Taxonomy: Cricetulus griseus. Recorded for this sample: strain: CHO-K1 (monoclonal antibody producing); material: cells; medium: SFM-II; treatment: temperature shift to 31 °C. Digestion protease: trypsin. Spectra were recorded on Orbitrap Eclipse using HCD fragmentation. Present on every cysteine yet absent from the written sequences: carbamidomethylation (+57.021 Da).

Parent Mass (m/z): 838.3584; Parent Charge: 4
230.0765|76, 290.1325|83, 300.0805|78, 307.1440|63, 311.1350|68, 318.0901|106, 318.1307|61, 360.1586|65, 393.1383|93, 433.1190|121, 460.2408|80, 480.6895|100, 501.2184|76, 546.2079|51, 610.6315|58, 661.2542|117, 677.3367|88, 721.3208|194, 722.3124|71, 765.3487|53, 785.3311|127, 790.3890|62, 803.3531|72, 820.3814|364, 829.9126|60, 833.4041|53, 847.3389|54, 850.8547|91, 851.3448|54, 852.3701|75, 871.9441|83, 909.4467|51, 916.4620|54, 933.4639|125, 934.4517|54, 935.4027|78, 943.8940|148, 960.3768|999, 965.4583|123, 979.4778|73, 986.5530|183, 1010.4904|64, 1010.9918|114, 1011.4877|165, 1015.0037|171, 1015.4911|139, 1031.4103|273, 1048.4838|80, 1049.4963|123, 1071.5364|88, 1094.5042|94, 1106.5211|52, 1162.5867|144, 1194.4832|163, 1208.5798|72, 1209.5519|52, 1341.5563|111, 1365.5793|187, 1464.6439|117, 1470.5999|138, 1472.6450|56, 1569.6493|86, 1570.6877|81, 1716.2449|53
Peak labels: 307.1440 y2, 501.2184 y4, 661.2542 y5, 847.3389 y6, 960.3768 y7, 480.6895 y7²⁺, 1031.4103 y8, 1194.4832 y9, 1341.5563 y10, 1470.5999 y11, 1569.6493 y12, 785.3311 y12²⁺, 850.8547 y13²⁺, 943.8940 y14²⁺, 721.3208 b6, 820.3814 b7, 933.4639 b8, 1048.4838 b9, 1365.5793 b12, 1464.6439 b13, 803.3531 b7-NH3, 300.0805 internal DSD-H2O, 318.0901 internal DSD, 360.1586 internal MVE, 433.1190 internal DSDD
Rank 1: DTFDKNVLDSDDVWMVEFYAP[Oxidation]WCGHCK
Match confidence: probable, 95%
Competing matches: none in contention
Modifications: oxidation on P21; Precursor error: -3.3 ppm; Share of listed intensity explained: 56%; Cleavages seen: 17 of 26; Termini: one end was not made by the enzyme